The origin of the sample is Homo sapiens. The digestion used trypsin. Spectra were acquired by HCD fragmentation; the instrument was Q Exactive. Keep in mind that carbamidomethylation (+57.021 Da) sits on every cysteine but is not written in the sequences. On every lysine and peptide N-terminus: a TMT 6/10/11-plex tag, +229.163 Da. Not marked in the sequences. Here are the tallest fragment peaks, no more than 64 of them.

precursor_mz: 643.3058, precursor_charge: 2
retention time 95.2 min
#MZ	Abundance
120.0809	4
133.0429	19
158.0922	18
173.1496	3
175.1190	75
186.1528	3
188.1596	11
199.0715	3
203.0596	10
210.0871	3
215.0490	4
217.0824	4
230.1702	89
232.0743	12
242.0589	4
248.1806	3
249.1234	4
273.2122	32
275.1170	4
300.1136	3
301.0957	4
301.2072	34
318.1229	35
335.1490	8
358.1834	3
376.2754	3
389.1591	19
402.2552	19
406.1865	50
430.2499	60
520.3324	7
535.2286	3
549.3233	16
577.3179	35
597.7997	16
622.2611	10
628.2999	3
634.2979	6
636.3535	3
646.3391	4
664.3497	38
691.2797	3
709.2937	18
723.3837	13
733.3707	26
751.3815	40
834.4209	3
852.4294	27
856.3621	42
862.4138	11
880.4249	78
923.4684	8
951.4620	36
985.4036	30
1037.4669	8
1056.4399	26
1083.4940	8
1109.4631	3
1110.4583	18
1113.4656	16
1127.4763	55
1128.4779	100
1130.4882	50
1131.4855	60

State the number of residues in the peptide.
A total of 9 residues.

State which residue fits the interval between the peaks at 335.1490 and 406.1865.
A gap of 71.0375 fits alanine (A), residue mass 71.0371.

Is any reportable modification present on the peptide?
None to report.

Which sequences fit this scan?
  AEFSSEACR - firm, 99%

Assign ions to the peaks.
120.0809 = immonium F; 133.0429 = immonium C(cam); 158.0922 = y1-17; 175.1190 = y1; 199.0715 = int SE-18; 217.0824 = int SE; 230.1702 = intact tag; 232.0743 = int AC; 273.2122 = a1; 301.2072 = b1; 318.1229 = y2-17; 335.1490 = y2; 389.1591 = y3-17; 402.2552 = a2; 406.1865 = y3; 430.2499 = b2; 535.2286 = y4; 549.3233 = a3; 577.3179 = b3; 622.2611 = y5; 634.2979 = precursor-18^2; 636.3535 = a4; 646.3391 = b4-18; 664.3497 = b4; 691.2797 = y6-18; 709.2937 = y6; 723.3837 = a5; 733.3707 = b5-18; 751.3815 = b5; 852.4294 = a6; 856.3621 = y7; 862.4138 = b6-18; 880.4249 = b6; 923.4684 = a7; 951.4620 = b7; 985.4036 = y8

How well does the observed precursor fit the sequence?
The error is -0.1 ppm relative to the theoretical m/z of 643.3058.

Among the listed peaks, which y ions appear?
y1, y2, y3, y4, y5, y6, y7 and y8.

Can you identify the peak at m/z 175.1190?
Peak at m/z 175.1190, assigned y1: the last residue (R), charge 1+.

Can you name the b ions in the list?
b1, b2, b3, b4, b5, b6 and b7.